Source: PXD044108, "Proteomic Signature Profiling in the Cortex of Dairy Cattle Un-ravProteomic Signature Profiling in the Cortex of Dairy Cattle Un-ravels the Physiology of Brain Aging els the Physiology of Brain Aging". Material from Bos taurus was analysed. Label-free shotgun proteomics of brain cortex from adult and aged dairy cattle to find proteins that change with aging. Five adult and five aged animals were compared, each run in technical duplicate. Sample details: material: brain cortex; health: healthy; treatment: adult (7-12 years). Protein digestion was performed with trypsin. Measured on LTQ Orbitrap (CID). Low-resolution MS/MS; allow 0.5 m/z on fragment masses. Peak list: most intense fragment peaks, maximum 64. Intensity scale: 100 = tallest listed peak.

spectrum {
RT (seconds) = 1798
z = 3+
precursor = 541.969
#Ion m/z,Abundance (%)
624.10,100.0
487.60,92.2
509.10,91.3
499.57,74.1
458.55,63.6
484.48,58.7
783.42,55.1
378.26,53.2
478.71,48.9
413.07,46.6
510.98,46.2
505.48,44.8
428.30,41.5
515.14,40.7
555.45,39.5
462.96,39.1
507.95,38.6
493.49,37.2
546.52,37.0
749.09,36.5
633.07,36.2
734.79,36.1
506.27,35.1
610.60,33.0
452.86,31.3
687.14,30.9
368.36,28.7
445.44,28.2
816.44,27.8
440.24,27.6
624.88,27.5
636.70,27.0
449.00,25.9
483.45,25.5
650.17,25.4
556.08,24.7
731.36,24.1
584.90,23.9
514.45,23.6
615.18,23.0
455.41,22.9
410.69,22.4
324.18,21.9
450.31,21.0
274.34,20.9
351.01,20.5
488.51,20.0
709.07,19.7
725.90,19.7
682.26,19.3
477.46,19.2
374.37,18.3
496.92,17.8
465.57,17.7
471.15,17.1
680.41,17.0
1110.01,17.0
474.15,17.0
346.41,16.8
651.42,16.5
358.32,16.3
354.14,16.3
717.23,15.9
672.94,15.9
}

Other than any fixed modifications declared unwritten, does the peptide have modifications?
No.

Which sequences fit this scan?
RPRPTTVTTVHSGSK
Confidence: confident

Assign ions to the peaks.
378.26 → y(4)
515.14 → y(5)
358.32 → y(7)(2+)
816.44 → y(8)
458.55 → y(9)(2+)
509.10 → y(10)(2+)
734.79 → y(14)(2+)
455.41 → b(8)(2+)
555.45 → b(10)(2+)
624.10 → b(11)(2+)
445.44 → b(12)(3+)
493.49 → b(14)(3+)
496.92 → b(9)-H2O(2+)

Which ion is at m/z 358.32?
Ion: y(7)(2+). m/z: 358.32. Corresponds to the last 7 residues (TVHSGSK), charge 2+.

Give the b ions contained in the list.
b8, b10, b11, b12 and b14.

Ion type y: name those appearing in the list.
y4, y5, y7, y8, y9, y10 and y14.